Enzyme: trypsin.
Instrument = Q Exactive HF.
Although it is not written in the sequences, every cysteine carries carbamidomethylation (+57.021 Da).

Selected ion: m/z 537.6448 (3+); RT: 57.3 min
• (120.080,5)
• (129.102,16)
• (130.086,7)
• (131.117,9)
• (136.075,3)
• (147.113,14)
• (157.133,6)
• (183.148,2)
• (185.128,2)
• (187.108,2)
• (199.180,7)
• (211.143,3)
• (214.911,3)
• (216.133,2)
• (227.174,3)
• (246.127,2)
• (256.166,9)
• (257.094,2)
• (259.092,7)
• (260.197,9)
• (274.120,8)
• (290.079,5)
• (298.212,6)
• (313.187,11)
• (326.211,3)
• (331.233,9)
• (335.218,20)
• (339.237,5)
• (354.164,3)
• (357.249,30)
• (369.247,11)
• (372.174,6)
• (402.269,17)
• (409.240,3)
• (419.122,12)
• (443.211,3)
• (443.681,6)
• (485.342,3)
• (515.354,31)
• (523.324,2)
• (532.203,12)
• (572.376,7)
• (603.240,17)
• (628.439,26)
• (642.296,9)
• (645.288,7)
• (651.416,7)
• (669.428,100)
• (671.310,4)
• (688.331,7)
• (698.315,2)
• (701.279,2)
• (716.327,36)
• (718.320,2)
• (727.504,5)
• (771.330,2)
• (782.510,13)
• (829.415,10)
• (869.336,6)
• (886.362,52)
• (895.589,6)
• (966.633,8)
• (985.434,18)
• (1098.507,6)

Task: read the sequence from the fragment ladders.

The precursor appears at m/z 537.6448 with charge 3+; its neutral mass is 1609.913 Da.

For the y series, read from the C-terminus and start from water plus a proton (19.018):
y1 147.113: +128.095 = K
y2 260.197: +113.084 = L/I
y3 357.249: +97.052 = P
y4 485.342: +128.093 = K
y5 572.376: +87.034 = S
y6 669.428: +97.052 = P
y7 782.510: +113.082 = L/I
y8 895.589: +113.079 = L/I
y9 966.633: +71.044 = A
Remainder from the last y ion to MH+: 644.29 = an unresolved gap

b-ion ladder, read starting at the N-terminus, from a single proton (1.007):
b2 274.120: +273.113 = a gap consistent with C(+57.02) + L/I, or S + W
b4 532.203: +258.083 = perhaps E + E
b5 645.288: +113.085 = L/I
b6 716.327: +71.039 = A
b7 829.415: +113.088 = L/I

The steps fix [273.113 Da][258.083 Da]LALLPSKPLK, where a mass stands for residues that they leave open. Any L could be I.

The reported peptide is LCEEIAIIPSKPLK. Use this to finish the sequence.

273.113 Da is LC[Carbamidomethyl], whose residues add up to 273.115.
258.083 Da is EE, whose residues add up to 258.085.
The whole peptide comes to 1609.911 Da, against 1609.913 measured.

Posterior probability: 0.99
Annotated peaks: 147.113 is y1 | 260.197 is y2 | 357.249 is y3 | 485.342 is y4 | 572.376 is y5 | 669.428 is y6 | 335.218 is y6++ | 782.510 is y7 | 895.589 is y8 | 966.633 is y9 | 274.120 is b2 | 532.203 is b4 | 645.288 is b5 | 716.327 is b6 | 829.415 is b7 | 129.102 is y1-H2O | 130.086 is y1-NH3 | 339.237 is y3-H2O | 651.416 is y6-H2O | 326.211 is y6-H2O++ | 698.315 is b6-H2O | 246.127 is a2 | 688.331 is a6 | 157.133 is int. IA-CO | 183.148 is int. IP-CO | 185.128 is int. IA | 199.180 is int. II-CO | 211.143 is int. IP | 216.133 is int. SK | 227.174 is int. II | 259.092 is int. EE | 290.079 is int. CE | 298.212 is int. IAI | 313.187 is int. PSK | 354.164 is int. EEI-H2O | 372.174 is int. EEI | 419.122 is int. CEE | 443.211 is int. EEIA | 523.324 is int. PSKPL
Likely also present: ANNRADEDVIIAALK, 3+, precursor 538.29. Ions: 331.233 is y3 | 402.269 is y4 | 515.354 is y5 | 628.439 is y6 | 642.296 is b6 | 727.504 is y7 | 886.362 is b8 | 985.434 is b9